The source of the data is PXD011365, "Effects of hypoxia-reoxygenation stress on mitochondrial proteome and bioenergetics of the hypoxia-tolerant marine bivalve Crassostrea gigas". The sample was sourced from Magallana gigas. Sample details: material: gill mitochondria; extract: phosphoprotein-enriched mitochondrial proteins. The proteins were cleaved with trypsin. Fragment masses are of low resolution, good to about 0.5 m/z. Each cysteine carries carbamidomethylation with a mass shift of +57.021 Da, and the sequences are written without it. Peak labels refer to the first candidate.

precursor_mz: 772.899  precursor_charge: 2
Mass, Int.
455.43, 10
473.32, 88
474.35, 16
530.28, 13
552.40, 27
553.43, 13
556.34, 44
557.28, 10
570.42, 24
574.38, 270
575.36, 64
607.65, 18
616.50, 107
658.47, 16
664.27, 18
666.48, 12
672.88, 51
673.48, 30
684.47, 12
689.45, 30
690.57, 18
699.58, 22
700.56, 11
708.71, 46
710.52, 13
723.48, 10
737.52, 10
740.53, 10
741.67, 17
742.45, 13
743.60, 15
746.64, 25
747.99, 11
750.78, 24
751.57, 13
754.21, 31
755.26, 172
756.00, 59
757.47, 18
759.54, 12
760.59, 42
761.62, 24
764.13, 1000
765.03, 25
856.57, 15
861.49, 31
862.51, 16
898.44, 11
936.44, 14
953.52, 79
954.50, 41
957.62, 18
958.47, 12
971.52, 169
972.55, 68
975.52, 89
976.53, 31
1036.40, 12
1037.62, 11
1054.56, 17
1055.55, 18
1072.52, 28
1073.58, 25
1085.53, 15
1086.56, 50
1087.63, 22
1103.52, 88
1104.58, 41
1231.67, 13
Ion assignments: 473.32 [y_4]; 574.38 [y_5 +T]; 689.45 [y_6 +D]; 861.49 [y_8 +TA]; 975.52 [y_9 +N]; 1103.52 [y_10 +Q]; 616.50 [y_11^2 +K]; 672.88 [y_12^2 +L]; 570.42 [b_5]; 971.52 [b_9]; 1072.52 [b_10 +T]; 556.34 [y_5-H2O]; 1086.56 [y_10-NH3]; 552.40 [b_5-H2O]; 953.52 [b_9-H2O]; 764.13 [precursor-H2O^2]; 474.35 [y_4 iso1]; 557.28 [y_5-H2O iso1]; 575.36 [y_5 iso1]; 862.51 [y_8 iso1]; 972.55 [b_9 iso1]; 976.53 [y_9 iso1]; 1087.63 [y_10-NH3 iso1]; 1104.58 [y_10 iso1]
Best match: EALKQNTADTPQTK - 0.99
Modified residues: none | Chemical formula: C64H109N19O25 | Monoisotopic mass: 1543.7842 Da | Explained intensity: 71% | From protein: Mitochondria-eating protein (CGI_10021277, K1S0J9) | Species: Magallana gigas | Neutral mass: 1543.783 Da | Order not fixed by the main ion series: E1-A2, T7-A8, P11-K14